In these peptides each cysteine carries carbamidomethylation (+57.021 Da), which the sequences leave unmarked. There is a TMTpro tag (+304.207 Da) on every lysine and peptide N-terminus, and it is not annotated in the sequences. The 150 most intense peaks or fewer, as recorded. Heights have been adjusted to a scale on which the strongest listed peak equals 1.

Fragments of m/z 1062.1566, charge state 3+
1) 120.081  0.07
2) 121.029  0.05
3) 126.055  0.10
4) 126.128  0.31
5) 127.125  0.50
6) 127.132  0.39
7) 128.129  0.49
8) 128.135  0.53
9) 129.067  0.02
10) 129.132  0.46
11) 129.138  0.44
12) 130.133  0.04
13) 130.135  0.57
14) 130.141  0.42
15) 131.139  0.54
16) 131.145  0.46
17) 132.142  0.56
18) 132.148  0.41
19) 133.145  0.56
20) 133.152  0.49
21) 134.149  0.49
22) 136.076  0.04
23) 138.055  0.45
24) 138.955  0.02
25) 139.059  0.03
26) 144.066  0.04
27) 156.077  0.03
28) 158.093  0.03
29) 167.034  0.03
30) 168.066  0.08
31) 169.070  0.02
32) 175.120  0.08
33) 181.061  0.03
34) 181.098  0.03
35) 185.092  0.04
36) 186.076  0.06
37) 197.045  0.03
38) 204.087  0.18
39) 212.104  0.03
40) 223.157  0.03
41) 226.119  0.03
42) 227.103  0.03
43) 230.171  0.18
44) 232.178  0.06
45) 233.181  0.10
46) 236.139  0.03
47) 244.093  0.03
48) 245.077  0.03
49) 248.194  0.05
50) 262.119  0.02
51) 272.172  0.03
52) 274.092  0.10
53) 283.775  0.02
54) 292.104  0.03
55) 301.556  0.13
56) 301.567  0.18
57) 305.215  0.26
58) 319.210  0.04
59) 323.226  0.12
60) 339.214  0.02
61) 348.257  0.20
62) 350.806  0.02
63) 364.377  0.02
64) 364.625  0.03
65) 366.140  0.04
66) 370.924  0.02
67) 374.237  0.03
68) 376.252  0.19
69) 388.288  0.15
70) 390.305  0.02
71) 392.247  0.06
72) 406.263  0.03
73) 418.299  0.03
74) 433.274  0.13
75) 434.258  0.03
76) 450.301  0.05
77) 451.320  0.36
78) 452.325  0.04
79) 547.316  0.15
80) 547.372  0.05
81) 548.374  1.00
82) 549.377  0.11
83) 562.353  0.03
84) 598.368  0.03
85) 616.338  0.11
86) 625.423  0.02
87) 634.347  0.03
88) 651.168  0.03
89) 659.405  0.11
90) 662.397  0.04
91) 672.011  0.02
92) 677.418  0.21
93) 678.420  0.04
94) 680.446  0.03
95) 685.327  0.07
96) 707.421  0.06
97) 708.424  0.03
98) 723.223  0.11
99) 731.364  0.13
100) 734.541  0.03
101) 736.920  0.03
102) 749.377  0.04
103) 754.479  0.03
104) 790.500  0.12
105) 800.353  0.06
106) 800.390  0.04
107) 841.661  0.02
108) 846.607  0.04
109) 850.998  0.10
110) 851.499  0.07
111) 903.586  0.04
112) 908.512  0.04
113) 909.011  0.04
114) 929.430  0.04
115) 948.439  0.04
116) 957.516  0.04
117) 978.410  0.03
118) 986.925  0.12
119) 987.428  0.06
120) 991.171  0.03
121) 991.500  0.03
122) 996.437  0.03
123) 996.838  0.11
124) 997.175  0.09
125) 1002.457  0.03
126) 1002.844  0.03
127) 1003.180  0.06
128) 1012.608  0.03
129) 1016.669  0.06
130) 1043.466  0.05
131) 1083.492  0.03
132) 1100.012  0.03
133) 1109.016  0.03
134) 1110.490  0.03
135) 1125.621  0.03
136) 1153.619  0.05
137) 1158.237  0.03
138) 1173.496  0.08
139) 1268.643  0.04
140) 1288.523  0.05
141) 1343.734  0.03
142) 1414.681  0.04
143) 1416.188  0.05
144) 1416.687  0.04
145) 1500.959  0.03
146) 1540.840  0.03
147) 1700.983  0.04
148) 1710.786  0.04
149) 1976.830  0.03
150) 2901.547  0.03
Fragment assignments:
- 451.32: y1 +K
- 548.37: y2 +P
- 677.42: y3 +E
- 339.21: y3++
- 790.50: y4 +L
- 903.59: y5 +I
- 1016.67: y6 +L
- 1700.98: y12
- 851.00: y12++
- 908.51: y13++ +D
- 376.25: b1 +A
- 433.27: b2 +G
- 547.32: b3 +N
- 659.41: y3-H2O
- 957.52: y14-NH3++
- 616.34: b4-H3PO4
- 731.36: b5-H3PO4
- 978.41: b15-H3PO4++
- 348.26: a1
- 305.22: intact tag
- 126.13: reporter ion
- 127.13: reporter ion
- 127.13: reporter ion
- 128.13: reporter ion
- 128.14: reporter ion
- 129.13: reporter ion
- 129.14: reporter ion
- 130.13: reporter ion
- 130.14: reporter ion
- 130.14: reporter ion
- 131.14: reporter ion
- 131.15: reporter ion
- 132.14: reporter ion
- 132.15: reporter ion
- 133.15: reporter ion
- 133.15: reporter ion
- 134.15: reporter ion
- 452.33: y1 M+1
- 549.38: y2 M+1
- 678.42: y3 M+1
- 851.50: y12++ M+1
- 909.01: y13++ M+1
Likeliest peptide: AGNS[Phospho]DS[Phospho]EEDDANERVDLILEPK
Confidence: firm, 99%
Alternative assignments: none close
Modifications: phosphorylation on S4 and phosphorylation on S6
Formula: C114[13C]14H210N30[15N]4O55P2
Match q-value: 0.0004
Protein match: WASH complex subunit 2 (Washc2, Q6PGL7)
Location: 154-175
Organism: Mus musculus
Observed mass: 3183.448 Da

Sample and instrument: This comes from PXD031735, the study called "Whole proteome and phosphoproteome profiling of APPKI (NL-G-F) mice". Sample: Mus musculus. The sample: material: brain. The proteins were cleaved with trypsin. The fragmentation method was HCD, and the measurements were made on Q Exactive HF.